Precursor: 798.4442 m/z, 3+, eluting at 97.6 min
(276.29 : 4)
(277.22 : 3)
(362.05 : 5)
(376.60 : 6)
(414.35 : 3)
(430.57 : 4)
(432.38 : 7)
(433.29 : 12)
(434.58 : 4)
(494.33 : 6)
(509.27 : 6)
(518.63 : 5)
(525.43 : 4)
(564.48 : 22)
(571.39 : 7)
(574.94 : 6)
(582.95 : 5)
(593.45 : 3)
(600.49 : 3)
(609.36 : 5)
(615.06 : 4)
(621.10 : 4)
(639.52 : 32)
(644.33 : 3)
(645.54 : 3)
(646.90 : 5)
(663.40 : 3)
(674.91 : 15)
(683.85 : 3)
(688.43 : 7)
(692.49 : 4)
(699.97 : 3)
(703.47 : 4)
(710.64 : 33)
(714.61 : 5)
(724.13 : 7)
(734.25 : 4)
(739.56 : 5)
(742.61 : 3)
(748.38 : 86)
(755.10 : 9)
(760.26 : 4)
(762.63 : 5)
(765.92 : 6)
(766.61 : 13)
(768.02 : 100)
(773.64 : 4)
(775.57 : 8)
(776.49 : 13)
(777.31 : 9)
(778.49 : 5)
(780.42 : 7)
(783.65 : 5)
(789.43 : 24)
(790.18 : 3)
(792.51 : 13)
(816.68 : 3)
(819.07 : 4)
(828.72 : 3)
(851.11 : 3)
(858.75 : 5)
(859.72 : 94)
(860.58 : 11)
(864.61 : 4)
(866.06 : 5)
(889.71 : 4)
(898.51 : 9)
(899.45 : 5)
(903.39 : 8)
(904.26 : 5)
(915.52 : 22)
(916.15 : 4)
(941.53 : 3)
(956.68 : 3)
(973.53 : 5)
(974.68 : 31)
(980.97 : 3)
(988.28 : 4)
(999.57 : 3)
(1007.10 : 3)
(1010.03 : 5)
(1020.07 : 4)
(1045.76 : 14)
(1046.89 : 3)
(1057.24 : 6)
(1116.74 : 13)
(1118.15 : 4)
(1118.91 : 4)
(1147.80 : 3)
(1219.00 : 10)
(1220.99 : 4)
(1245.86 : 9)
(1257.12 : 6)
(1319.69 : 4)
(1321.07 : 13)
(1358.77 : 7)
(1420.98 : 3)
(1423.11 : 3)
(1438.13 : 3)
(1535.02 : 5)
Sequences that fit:
* (tmt)-SLVANPSHLEAADPVVMGK(tmt) | 99%
Chemical formula: C100[13C]8H179N25[15N]2O31S
Mass error: -3.4 ppm
Share of listed intensity explained: 59%
Bond coverage: 13 of 18
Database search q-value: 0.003
From protein: 2-oxoglutarate dehydrogenase complex component E1 (Ogdh, Q60597)
Protein positions: 369-387
Taxon: Mus musculus
Precursor neutral mass: 2392.311 Da
Cleavage: one end was not made by the enzyme
Peak assignments: {"433.29": "y2", "564.48": "y3", "574.94": "b9++", "600.49": "b4", "639.52": "b10++", "645.54": "y4-H2O", "663.40": "y4", "674.91": "b11++", "710.64": "b12++", "714.61": "b5", "748.38": "y12++", "762.63": "y5", "768.02": "b13++", "816.68": "b14++", "859.72": "y6", "860.58": "y6 13C", "866.06": "b15++", "898.51": "b7", "899.45": "b7 13C", "915.52": "b16++", "956.68": "y7-H2O", "974.68": "y7", "1045.76": "y8", "1046.89": "y8 13C", "1116.74": "y9", "1245.86": "y10", "1358.77": "y11", "1535.02": "b13"}

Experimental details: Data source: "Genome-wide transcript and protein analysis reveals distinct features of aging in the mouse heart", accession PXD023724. The sample material stems from Mus musculus. The sample: strain: Diversity Outbred; material: heart; mixed in run: 10 mice of ages 6, 12 and 18 months, both sexes. The enzyme used for digestion was trypsin. Instrument and fragmentation method: Orbitrap Fusion, CID. Fragment m/z values are accurate only to about 0.5.